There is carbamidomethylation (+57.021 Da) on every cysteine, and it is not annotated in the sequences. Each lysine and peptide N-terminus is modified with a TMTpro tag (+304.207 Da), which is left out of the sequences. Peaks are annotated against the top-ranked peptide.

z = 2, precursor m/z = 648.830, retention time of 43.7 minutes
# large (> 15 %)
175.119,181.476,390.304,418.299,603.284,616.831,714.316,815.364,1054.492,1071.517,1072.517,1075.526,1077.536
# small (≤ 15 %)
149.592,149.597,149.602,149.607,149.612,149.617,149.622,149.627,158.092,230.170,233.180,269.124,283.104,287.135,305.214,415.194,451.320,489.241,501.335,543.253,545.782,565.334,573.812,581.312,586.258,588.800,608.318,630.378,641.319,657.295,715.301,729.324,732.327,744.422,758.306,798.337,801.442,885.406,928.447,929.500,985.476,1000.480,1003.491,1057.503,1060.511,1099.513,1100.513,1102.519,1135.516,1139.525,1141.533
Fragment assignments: y1+ +R = 175.119, y4+ +GQE = 489.241, y5+ +N = 603.284, y6+ +E = 732.327, b1+ +I = 418.299, b2+ +M(+15.99) = 565.334, y1-NH3+ = 158.092, y2-NH3+ = 287.135, y3-NH3+ = 415.194, y5-NH3+ = 586.258, y6-H2O+ = 714.316, y6-NH3+ = 715.301, y7-CH4SO+ = 815.364, b2-CH4SO+ = 501.335, b3-CH4SO+ = 630.378, b4-CH4SO+ = 744.422, b5-CH4SO+ = 801.442, b6-CH4SO+ = 929.500, a1+ = 390.304, prec-CH4SO++ = 616.831, tag ion = 305.214
Matches:
1. IM(+15.99)ENGQER, near certain, 99%
Modifications: oxidation on M2
Elemental formula: C46[13C]7H90N14[15N]2O19S
Calculated mass: 1295.6464 Da
Backbone bonds with an ion: 5 of 7
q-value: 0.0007
Precursor neutral mass: 1295.645 Da
Stretches of unproven order: G5-E7

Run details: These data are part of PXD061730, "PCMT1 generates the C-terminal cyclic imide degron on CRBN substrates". The study covers Homo sapiens and Mus musculus. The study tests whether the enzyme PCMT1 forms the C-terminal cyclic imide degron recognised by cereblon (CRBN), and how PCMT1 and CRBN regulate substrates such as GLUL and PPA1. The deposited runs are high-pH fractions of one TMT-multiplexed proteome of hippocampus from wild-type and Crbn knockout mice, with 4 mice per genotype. Sample conditions: run type: fraction series; material: hippocampus; tmt channels: wild type and Crbn knockout mice (4 each); fraction: 14. Proteins were cut into peptides with trypsin. The mass spectrometer used was Orbitrap Eclipse, with HCD as the fragmentation method.